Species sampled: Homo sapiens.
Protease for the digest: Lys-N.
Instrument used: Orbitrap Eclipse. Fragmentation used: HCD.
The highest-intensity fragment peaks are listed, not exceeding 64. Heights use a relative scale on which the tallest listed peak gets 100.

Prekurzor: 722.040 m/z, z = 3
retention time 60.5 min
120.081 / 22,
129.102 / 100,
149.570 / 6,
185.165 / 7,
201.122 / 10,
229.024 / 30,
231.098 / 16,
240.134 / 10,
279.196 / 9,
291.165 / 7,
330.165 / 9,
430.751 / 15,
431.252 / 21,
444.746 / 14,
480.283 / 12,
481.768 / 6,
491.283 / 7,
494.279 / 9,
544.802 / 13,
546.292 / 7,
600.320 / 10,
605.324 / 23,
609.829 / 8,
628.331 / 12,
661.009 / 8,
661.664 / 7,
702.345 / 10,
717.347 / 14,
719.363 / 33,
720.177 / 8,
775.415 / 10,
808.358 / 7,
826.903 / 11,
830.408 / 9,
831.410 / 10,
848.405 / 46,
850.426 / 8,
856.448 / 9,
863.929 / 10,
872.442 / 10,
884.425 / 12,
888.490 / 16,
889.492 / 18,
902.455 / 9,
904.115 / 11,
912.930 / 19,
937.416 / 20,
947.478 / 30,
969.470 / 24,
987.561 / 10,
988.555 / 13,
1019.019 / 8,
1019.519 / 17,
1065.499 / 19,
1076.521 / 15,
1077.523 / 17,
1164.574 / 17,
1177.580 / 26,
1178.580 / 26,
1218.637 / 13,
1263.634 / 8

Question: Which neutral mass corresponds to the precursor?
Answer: The m/z less the proton mass (1.00728), all multiplied by 3, is 2163.098 Da.

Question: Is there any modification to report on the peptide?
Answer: The answer is no.

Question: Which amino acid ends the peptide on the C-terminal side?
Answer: Lysine (K)

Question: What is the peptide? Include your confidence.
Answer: KQKGADFLVTEVENGGSLGSK
Match confidence: 90%

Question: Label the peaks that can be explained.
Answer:
129.102  y1-H2O
848.405  y9
719.363  y8
947.478  y10
1178.580  y12 13C
1177.580  y12
605.324  y7
120.081  b2-H2O++
1077.523  y11 13C
888.490  b8
1076.521  y11
444.746  b8++
544.802  b10++
628.331  b6
240.134  b2-NH3
987.561  b9
775.415  b7
872.442  b17-NH3++
702.345  y8-NH3
831.410  y9-H2O 13C
600.320  b11-H2O++
830.408  y9-H2O
330.165  int. VTE
494.279  b9++
291.165  y3
491.283  y5

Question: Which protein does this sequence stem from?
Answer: Pyruvate kinase PKM (PKM, P14618), residues 186 to 206.